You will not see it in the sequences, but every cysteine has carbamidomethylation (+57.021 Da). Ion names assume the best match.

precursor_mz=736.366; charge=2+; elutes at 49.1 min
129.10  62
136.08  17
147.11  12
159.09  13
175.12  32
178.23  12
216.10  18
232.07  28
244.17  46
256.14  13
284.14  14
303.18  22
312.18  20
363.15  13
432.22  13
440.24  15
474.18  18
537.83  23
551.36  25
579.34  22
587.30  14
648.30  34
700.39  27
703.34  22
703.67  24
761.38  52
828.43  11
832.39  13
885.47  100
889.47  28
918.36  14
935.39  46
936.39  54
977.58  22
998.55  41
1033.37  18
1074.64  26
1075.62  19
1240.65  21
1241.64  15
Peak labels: 175.12 (y1) | 232.07 (b2) | 312.18 (y2) | 440.24 (y3) | 474.18 (b4) | 700.39 (y5) | 885.47 (y7) | 998.55 (y8) | 1240.65 (y10)
Ranking: {"ACNQLGQFLQHR": "almost certain"}
Mods: only the fixed ones
Formula: C62H98N22O18S
Calculated monoisotopic mass: 1470.7150 Da
Matched intensity: 29%
Backbone bonds with an ion: 7 of 11
Precursor neutral mass: 1470.717 Da
Order not fixed by the main ion series: A1-C2, N3-Q4, G6-Q7, F8-L9

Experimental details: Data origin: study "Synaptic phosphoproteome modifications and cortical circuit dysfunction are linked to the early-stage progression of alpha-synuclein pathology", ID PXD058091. The sample is from Mus musculus. Sample conditions: strain: C57; material: sensorimotor cortex homogenate; treatment: monomeric alpha-synuclein (control); time: 3 months post-injection; extract: phosphopeptide enrichment (PolyMAC). The peptides come from proteins digested with trypsin. Fragment spectra were generated by HCD and measured on Orbitrap Fusion Lumos.